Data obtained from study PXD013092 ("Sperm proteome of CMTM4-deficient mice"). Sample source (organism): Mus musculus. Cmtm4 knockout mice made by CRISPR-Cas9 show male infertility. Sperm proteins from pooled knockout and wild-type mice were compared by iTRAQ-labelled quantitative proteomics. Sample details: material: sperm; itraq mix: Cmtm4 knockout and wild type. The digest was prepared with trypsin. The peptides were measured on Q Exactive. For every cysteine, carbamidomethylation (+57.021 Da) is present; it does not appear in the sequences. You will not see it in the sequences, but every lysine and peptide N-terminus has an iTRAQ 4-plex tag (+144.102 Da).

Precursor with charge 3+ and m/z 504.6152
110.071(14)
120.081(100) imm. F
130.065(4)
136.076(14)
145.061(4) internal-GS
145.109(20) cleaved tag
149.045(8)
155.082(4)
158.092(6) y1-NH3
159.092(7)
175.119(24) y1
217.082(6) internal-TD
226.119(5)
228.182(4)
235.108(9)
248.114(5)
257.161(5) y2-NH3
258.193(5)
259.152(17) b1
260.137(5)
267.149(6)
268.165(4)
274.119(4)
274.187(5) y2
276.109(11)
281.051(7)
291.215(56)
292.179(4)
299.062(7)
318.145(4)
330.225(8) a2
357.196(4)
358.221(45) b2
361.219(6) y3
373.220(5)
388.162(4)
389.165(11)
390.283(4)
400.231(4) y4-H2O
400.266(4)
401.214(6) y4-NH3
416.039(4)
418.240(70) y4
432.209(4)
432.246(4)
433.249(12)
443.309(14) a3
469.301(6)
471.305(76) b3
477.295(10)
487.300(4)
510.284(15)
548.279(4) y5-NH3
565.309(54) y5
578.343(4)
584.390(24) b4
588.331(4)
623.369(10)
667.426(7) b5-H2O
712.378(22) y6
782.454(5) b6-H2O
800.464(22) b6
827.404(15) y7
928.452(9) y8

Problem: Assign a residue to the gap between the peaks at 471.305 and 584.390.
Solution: The gap is 113.085, which matches leucine or isoleucine (L/I), residue mass 113.084.

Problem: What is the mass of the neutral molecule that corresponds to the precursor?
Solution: 1510.824 Da, i.e. (m/z − 1.00728) × 3.

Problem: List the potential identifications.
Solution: NVLITDFFGSVR [secure]